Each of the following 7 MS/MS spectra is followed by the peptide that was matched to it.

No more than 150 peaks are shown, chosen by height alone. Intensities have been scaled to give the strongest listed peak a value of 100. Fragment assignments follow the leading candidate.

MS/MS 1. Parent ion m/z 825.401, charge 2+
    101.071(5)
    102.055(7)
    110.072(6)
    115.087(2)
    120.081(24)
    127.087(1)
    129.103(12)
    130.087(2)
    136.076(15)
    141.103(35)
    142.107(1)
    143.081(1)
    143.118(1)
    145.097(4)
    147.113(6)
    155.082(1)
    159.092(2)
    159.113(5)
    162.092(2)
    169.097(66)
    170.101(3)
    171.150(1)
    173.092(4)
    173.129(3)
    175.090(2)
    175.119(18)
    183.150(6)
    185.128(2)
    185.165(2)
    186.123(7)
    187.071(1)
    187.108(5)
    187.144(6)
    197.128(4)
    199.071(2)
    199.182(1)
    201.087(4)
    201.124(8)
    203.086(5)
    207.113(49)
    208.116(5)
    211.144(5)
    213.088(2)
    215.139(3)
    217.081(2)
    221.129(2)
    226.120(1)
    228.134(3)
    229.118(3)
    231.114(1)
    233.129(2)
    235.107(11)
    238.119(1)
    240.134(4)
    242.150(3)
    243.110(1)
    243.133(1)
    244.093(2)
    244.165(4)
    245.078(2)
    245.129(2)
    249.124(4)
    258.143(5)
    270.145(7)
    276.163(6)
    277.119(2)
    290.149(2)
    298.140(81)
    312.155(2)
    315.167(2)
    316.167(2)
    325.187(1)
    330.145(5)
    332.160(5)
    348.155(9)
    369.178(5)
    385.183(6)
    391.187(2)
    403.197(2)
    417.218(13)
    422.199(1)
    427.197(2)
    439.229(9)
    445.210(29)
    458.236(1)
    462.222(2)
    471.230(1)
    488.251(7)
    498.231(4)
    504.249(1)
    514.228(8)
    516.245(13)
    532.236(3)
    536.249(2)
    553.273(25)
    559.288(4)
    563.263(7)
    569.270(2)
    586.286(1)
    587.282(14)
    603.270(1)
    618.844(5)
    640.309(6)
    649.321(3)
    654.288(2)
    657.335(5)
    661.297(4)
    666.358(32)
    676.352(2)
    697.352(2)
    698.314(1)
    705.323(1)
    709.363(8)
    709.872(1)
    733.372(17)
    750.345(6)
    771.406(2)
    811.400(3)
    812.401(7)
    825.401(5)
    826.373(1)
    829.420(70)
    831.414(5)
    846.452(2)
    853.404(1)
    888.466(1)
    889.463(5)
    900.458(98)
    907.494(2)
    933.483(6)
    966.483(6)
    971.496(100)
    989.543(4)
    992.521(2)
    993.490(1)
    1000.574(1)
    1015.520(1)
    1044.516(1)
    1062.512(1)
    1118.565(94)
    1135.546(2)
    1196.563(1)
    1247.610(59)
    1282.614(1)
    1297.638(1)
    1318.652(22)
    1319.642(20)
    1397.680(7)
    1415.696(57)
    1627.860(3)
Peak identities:
175.119,y1 +R
276.163,y2 +T
439.229,y3 +Y
553.273,y4 +N
666.358,y5 +L
829.420,y6 +Y
900.458,y7 +A
971.496,y8 +A
1118.565,y9 +F
1247.610,y10 +E
1318.652,y11 +A
1415.696,y12 +P
235.107,b2 +SF
332.160,b3 +P
403.197,b4 +A
532.236,b5 +E
750.345,b7 +FA
422.199,y3-NH3
536.249,y4-NH3
811.400,y6-H2O
812.401,y6-NH3
1397.680,y12-H2O
385.183,b4-H2O
514.228,b5-H2O
661.297,b6-H2O
207.113,a2
504.249,a5
825.401,parent²⁺
115.087,AA-CO internal
141.103,PA-CO internal
143.081,AA internal
169.097,PA internal
173.092,AE-CO internal
201.087,AE internal
228.134,LN internal
245.129,FP internal
249.124,EF-CO internal
277.119,EF internal
290.149,FAA internal
298.140,PAE internal
316.167,FPA internal
330.145,AEF-H2O internal
348.155,AEF internal
445.210,FPAE internal
516.245,PAEFA internal
587.282,PAEFAA internal
102.055,imm. E
120.081,imm. F
136.076,imm. Y
142.107,PA-CO internal 13C
170.101,PA internal 13C
208.116,a2 13C
Likeliest peptide: SFPAEFAAYLNYTR, secure, 99%

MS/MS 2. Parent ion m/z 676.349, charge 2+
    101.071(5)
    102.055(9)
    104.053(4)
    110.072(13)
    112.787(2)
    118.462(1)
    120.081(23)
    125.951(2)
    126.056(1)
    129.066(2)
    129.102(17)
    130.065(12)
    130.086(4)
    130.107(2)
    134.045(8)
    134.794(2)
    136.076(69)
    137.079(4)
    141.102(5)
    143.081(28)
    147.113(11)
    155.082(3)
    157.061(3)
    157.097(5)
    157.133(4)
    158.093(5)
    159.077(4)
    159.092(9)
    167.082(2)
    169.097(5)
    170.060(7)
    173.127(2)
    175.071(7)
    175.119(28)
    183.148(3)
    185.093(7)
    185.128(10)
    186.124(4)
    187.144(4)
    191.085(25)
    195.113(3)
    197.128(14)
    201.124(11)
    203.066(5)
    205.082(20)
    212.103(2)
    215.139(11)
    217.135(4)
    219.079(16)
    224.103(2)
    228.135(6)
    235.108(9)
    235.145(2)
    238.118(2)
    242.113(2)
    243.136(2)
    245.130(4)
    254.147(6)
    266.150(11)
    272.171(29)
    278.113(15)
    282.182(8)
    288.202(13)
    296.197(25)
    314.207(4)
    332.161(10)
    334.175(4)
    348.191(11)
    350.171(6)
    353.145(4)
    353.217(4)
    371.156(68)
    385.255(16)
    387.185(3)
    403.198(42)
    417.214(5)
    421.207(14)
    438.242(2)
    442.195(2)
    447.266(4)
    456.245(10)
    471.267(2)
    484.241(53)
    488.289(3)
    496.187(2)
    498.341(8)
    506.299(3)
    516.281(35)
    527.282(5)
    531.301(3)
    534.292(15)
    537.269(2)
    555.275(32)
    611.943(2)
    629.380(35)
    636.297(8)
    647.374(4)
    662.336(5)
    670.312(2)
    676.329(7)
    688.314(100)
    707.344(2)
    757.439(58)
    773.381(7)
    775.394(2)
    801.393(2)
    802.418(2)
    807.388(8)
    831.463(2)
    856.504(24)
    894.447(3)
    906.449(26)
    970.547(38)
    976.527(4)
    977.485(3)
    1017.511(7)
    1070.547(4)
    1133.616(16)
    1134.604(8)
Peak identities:
175.119,y1 +R
272.171,y2 +P
385.255,y3 +L
498.341,y4 +L
629.380,y5 +M
757.439,y6 +Q
856.504,y7 +V
970.547,y8 +N
1133.616,y9 +Y
219.079,b2 +SM
496.187,b4 +YN
158.093,y1-NH3
191.085,a2
101.071,imm. Q
104.053,imm. M
136.076,imm. Y
137.079,imm. Y 13C
Likeliest peptide: SMYNVQMLLPR, secure, 99%

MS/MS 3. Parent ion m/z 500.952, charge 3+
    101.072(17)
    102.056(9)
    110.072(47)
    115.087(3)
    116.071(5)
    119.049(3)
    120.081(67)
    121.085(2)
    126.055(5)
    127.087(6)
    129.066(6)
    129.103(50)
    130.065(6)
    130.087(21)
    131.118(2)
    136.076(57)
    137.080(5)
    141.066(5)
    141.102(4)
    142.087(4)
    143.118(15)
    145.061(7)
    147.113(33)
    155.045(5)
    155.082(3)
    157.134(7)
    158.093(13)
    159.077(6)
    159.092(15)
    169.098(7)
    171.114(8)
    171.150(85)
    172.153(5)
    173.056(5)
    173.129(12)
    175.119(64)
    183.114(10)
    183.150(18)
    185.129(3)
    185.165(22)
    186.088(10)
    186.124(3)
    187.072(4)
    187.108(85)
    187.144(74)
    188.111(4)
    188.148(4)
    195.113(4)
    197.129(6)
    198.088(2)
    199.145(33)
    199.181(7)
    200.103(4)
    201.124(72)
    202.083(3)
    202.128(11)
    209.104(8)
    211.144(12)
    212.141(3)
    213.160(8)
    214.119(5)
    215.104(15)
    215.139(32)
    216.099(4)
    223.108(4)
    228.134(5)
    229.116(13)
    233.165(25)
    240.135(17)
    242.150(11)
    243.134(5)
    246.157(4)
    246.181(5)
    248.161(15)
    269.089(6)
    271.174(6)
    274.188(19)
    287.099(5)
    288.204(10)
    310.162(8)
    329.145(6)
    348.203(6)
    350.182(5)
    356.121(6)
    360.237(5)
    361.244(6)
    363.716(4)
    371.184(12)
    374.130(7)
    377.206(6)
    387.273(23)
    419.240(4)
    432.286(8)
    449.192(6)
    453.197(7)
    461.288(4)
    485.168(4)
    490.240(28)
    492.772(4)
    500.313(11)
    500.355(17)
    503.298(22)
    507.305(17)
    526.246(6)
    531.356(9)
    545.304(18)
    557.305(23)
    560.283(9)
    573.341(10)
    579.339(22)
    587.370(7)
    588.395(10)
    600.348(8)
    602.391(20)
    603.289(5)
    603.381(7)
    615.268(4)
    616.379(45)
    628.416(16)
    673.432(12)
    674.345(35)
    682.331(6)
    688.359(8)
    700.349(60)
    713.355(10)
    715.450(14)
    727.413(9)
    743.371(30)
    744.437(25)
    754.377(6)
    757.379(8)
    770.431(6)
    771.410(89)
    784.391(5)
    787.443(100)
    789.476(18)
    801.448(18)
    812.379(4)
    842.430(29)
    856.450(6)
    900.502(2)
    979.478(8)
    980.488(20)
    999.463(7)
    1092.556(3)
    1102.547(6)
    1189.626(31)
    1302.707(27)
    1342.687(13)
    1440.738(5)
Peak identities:
147.113,y1 +K
248.161,y2 +T
377.206,y3 +E
700.349,y6 +PPE
842.430,y8 +AA
979.478,y9 +H
490.240,y9²⁺
1092.556,y10 +L
1189.626,y11 +P
1302.707,y12 +L
199.145,b2 +VV
129.103,y1-H2O
130.087,y1-NH3
116.071,y2-NH3²⁺
682.331,y6-H2O
171.150,a2
240.135,AAP internal
348.203,PLH internal
419.240,PLHA internal
453.197,PPEE internal
461.288,LPLH internal
102.056,imm. E
110.072,imm. H
172.153,a2 13C
Likeliest peptide: VVLPLHAAPPEETK, secure, 99%

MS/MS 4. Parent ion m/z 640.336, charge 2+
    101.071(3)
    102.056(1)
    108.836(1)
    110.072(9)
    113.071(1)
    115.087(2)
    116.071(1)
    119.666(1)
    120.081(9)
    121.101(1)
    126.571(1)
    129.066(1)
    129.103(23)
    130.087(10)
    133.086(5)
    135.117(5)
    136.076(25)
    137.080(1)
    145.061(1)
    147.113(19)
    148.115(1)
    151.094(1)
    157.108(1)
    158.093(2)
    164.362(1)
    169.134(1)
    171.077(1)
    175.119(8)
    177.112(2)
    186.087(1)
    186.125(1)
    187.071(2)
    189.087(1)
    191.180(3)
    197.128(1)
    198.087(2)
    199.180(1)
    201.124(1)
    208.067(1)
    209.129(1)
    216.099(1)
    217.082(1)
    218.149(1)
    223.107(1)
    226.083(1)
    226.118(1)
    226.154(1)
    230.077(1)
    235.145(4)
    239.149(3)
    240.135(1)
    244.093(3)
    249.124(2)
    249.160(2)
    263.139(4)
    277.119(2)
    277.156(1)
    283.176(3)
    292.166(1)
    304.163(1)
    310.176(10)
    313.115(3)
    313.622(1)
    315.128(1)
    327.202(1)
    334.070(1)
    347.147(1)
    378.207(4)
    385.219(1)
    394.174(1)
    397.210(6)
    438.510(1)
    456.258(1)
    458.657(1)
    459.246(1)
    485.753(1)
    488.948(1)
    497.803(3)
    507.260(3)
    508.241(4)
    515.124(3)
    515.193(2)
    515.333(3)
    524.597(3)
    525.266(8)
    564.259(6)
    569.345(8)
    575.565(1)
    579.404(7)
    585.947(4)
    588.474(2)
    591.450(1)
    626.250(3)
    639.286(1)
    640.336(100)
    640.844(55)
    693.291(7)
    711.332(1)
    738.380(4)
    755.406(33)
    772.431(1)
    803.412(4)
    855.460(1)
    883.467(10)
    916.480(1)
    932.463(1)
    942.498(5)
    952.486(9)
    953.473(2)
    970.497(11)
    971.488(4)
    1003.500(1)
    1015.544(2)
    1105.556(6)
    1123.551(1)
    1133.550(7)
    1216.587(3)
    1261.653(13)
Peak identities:
147.113,y1 +K
310.176,y2 +Y
397.210,y3 +S
525.266,y4 +Q
711.332,y6 +AD
385.219,b3 +RVE
456.258,b4 +A
569.345,b5 +L
755.406,b7 +AD
378.207,b7²⁺
883.467,b8 +Q
970.497,b9 +S
485.753,b9²⁺
1133.550,b10 +Y
129.103,y1-H2O
130.087,y1-NH3
292.166,y2-H2O
507.260,y4-H2O
508.241,y4-NH3
1105.556,y10-H2O
239.149,b2-NH3
738.380,b7-NH3
952.486,b9-H2O
953.473,b9-NH3
942.498,a9
640.336,parent²⁺
187.071,AD internal
198.087,QS-H2O internal
216.099,QS internal
244.093,DQ internal
315.128,ADQ internal
101.071,imm. Q
102.056,imm. E
136.076,imm. Y
137.080,imm. Y 13C
148.115,y1 13C
Likeliest peptide: RVEALADQSYK, secure, 99%

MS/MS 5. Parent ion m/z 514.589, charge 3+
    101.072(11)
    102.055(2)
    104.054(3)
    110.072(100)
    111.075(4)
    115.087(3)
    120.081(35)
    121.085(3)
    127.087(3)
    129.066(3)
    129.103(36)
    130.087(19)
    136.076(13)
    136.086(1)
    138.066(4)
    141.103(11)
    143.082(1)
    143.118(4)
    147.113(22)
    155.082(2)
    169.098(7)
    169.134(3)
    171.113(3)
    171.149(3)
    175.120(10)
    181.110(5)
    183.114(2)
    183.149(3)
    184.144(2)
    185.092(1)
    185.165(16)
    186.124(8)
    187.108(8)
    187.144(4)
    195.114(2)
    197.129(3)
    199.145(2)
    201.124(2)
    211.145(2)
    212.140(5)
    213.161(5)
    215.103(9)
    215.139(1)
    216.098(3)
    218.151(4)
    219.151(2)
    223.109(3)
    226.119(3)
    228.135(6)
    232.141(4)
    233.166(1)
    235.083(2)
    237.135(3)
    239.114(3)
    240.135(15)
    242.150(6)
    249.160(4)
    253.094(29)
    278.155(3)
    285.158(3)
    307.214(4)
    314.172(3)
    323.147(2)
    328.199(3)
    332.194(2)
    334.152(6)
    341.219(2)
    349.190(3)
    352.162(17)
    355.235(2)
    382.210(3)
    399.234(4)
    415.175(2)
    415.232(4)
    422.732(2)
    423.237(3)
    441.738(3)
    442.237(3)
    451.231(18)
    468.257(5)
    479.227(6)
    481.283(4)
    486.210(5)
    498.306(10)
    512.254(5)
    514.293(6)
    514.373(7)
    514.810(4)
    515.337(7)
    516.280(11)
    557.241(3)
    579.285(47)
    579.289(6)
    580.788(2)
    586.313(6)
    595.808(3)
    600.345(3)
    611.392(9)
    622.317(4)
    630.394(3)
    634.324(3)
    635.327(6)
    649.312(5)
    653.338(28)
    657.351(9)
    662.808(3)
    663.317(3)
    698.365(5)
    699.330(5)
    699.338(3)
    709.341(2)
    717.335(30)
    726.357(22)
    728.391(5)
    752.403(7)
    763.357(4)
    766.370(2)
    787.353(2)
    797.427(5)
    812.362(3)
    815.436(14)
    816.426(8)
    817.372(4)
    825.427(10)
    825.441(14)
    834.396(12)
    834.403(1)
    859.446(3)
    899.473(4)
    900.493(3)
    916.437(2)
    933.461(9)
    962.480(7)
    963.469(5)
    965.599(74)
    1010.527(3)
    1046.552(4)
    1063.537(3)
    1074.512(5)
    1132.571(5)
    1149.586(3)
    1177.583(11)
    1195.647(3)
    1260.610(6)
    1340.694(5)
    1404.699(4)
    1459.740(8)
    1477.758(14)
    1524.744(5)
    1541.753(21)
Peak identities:
147.113,y1 +K
218.151,y2 +A
479.227,y4 +NM(ox)
717.335,y6 +HT
963.469,y8 +FV
595.808,y10²⁺ +VQ
1404.699,y12 +DV
253.094,b2 +HD
352.162,b3 +V
451.231,b4 +V
226.119,b4²⁺
579.289,b5 +Q
726.357,b6 +F
825.427,b7 +V
962.480,b8 +H
1063.537,b9 +T
1177.583,b10 +N
662.808,b11²⁺ +M(ox)
129.103,y1-H2O
130.087,y1-NH3
201.124,y2-NH3
415.232,y4-CH4SO
516.280,y5-CH4SO
653.338,y6-CH4SO
699.330,y6-H2O
752.403,y7-CH4SO
899.473,y8-CH4SO
1074.512,y9-NH3
1340.694,y12-CH4SO
235.083,b2-H2O
334.152,b3-H2O
1260.610,b11-CH4SO
423.237,a4
698.365,a6
797.427,a7
1149.586,a10
1541.753,parent
314.172,DVV internal
101.072,imm. Q
104.054,imm. M
110.072,imm. H
120.081,imm. F
111.075,imm. H 13C
121.085,imm. F 13C
Likeliest peptide: HDVVQFVHTNM(ox)AK, secure, 99%

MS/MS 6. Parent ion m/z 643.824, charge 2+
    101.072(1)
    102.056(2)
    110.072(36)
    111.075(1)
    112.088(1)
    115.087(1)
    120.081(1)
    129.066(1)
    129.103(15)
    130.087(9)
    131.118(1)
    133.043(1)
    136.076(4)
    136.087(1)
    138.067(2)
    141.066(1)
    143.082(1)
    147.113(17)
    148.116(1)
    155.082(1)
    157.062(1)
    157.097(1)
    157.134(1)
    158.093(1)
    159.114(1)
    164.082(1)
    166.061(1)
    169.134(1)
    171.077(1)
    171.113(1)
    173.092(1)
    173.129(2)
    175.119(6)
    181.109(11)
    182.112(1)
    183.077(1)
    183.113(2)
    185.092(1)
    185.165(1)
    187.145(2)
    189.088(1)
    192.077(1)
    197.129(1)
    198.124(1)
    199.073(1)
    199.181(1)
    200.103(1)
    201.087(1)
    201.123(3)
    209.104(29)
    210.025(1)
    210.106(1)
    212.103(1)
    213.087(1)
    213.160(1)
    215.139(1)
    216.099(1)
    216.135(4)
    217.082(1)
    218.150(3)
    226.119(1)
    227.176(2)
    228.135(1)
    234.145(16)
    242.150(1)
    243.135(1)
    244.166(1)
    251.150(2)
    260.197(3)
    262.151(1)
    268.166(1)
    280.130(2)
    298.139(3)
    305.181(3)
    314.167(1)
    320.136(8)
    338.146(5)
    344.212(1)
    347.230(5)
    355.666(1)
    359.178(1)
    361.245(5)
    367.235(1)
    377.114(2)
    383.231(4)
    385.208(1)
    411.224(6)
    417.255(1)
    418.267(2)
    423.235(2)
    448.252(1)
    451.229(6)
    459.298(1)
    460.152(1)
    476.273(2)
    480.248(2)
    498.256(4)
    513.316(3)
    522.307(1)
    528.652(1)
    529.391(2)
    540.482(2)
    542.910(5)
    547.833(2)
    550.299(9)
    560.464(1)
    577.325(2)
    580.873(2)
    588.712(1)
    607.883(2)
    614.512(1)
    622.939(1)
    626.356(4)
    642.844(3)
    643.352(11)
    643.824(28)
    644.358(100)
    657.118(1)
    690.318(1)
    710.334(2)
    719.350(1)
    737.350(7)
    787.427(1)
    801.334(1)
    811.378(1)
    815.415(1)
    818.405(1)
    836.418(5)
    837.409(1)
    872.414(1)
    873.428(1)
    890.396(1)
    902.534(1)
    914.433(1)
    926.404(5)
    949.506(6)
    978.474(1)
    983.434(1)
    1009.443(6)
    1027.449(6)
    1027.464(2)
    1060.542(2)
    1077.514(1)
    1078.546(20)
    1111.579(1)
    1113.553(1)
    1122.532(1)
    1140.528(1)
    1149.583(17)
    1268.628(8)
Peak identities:
147.113,y1 +K
260.197,y2 +I
361.245,y3 +T
476.273,y4 +D
577.325,y5 +T
737.350,y6 +C(cam)
836.418,y7 +V
949.506,y8 +L
1078.546,y9 +E
1149.583,y10 +A
209.104,b2 +HA
338.146,b3 +E
451.229,b4 +L
550.299,b5 +V
710.334,b6 +C(cam)
355.666,b6²⁺
811.378,b7 +T
926.404,b8 +D
1027.449,b9 +T
1140.528,b10 +I
129.103,y1-H2O
130.087,y1-NH3
818.405,y7-H2O
1060.542,y9-H2O
320.136,b3-H2O
1009.443,b9-H2O
1122.532,b10-H2O
181.109,a2
423.235,a4
522.307,a5
643.824,parent²⁺
173.092,AE-CO internal
183.077,AE-H2O internal
185.165,LV-CO internal
187.145,TI-CO internal
189.088,TD-CO internal
197.129,TI-H2O internal
199.073,TD-H2O internal
201.087,AE internal
213.160,LV internal
215.139,TI internal
217.082,TD internal
243.135,EL internal
377.114,C(cam)TD internal
102.056,imm. E
110.072,imm. H
133.043,imm. C(cam)
111.075,imm. H 13C
148.116,y1 13C
182.112,a2 13C
210.106,b2 13C
Likeliest peptide: HAELVC(cam)TDTIK, secure, 99%

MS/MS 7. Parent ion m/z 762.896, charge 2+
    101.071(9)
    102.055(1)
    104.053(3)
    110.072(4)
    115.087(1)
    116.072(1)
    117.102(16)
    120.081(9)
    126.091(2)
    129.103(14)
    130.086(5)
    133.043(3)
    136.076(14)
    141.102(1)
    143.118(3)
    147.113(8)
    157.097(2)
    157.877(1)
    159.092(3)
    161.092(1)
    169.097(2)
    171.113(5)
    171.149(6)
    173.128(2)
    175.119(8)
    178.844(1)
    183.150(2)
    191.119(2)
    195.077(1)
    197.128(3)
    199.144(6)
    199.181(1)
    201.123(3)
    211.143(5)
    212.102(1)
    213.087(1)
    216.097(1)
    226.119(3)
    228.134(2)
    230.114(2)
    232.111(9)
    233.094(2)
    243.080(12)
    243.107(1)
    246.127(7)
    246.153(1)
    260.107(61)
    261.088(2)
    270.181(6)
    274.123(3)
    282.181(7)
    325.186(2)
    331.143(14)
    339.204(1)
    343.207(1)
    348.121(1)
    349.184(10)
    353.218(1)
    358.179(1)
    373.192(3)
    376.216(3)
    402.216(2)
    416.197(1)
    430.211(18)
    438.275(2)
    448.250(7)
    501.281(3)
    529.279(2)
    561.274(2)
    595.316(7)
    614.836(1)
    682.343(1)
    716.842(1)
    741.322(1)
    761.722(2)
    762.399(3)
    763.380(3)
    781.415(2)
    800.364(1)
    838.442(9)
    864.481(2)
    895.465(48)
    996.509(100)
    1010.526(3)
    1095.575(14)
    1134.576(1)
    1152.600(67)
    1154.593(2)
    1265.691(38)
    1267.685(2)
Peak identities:
175.119,y1 +R
349.184,y3 +SS
448.250,y4 +V
595.316,y5 +F
781.415,y7 +SV
838.442,y8 +G
895.465,y9 +G
996.509,y10 +T
1095.575,y11 +V
1152.600,y12 +G
1265.691,y13 +I
260.107,b2 +VC(cam)
373.192,b3 +I
430.211,b4 +G
529.279,b5 +V
1134.576,y12-H2O
232.111,a2
402.216,a4
501.281,a5
129.103,GV-CO internal
143.118,IG-CO internal
157.097,GV internal
171.113,IG internal
173.128,VT-CO internal
201.123,VT internal
216.097,TGG internal
246.127,C(cam)I-CO internal
270.181,IGV internal
274.123,C(cam)I internal
331.143,C(cam)IG internal
120.081,imm. F
133.043,imm. C(cam)
Likeliest peptide: VC(cam)IGVTGGSVFVSSR, secure, 99%

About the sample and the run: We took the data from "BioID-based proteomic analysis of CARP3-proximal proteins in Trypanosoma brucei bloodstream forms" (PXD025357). Biological source: Trypanosoma brucei. Enzyme used for proteolysis: trypsin. Spectra were acquired on Q Exactive. Multiply charged fragments may be listed at their singly charged m/z, since the data were charge-deconvoluted.